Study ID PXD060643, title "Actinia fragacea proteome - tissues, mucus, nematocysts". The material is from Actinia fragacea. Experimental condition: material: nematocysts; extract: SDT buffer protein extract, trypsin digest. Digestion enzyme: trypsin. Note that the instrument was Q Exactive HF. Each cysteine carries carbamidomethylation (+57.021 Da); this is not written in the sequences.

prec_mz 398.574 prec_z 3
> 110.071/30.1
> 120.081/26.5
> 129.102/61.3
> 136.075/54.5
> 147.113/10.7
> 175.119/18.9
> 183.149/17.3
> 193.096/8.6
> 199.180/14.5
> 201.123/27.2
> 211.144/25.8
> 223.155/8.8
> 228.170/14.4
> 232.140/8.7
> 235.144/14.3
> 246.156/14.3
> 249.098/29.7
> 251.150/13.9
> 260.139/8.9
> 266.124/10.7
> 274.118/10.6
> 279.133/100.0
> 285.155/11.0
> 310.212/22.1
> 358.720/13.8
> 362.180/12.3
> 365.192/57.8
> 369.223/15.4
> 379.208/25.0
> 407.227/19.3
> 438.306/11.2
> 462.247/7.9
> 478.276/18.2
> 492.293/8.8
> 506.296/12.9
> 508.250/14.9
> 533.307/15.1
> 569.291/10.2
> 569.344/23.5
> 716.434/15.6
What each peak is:
y2 +PY	279.133
y3 +K	407.227
y4 +V	506.296
y6 +PL	716.434
y6 2+	358.720
b3 +VQH	365.192
b4 +L	478.276
int. PLV	310.212
int. QHL	379.208
int. PLVK	438.306
imm H	110.071
imm Y	136.075
Interpretation: VQHLPLVKPY [very high]
Monoisotopic mass: 1192.6968 Da; Bond coverage: 5 of 9; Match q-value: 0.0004; From protein: Clathrin heavy chain (LOC116303332, A0A6P8IR16); Position in protein: 1443-1452; Neutral mass: 1192.700 Da